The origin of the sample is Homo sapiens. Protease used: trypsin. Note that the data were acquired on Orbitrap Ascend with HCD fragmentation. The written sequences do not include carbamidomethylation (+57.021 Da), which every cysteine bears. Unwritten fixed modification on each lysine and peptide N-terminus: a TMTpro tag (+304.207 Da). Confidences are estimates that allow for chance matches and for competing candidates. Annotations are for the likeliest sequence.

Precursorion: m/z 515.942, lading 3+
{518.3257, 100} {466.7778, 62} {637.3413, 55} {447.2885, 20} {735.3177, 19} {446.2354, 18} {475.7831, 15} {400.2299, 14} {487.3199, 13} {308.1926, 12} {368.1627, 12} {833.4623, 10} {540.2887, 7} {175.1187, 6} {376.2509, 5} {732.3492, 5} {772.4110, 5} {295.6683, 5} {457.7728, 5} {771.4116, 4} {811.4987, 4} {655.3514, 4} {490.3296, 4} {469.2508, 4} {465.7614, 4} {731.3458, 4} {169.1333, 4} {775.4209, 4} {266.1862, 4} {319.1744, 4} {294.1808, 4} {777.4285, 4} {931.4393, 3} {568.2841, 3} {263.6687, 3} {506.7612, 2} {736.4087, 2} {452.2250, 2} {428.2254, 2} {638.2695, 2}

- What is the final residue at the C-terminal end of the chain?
  R = arginine.

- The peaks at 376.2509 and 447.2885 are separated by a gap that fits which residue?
  Taking the difference yields 71.0376, in agreement with alanine (A), residue mass 71.0371.

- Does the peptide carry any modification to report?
  Yes, namely phosphorylation on S9.

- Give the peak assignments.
  175.1187  y1
294.1808  internal-PPV
319.1744  y6-H3PO4++
368.1627  y6++
376.2509  b1
400.2299  y3
447.2885  b2
465.7614  y9-H3PO4++
469.2508  y4-H3PO4
490.3296  a3
518.3257  b3
540.2887  y5-H3PO4
637.3413  y6-H3PO4
638.2695  y5
735.3177  y6
736.4087  y7-H3PO4
811.4987  b6
833.4623  y8-H3PO4
931.4393  y8

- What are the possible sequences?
  1. AAAPPVPAS[Phospho]PQR (99%)

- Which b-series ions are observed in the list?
  b1, b2, b3 and b6.

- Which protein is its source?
  DNA-binding protein RFX2 (RFX2, P48378), residues 20 to 31.

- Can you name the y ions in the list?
  y1, y3, y5, y6 and y8.

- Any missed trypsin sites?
  No.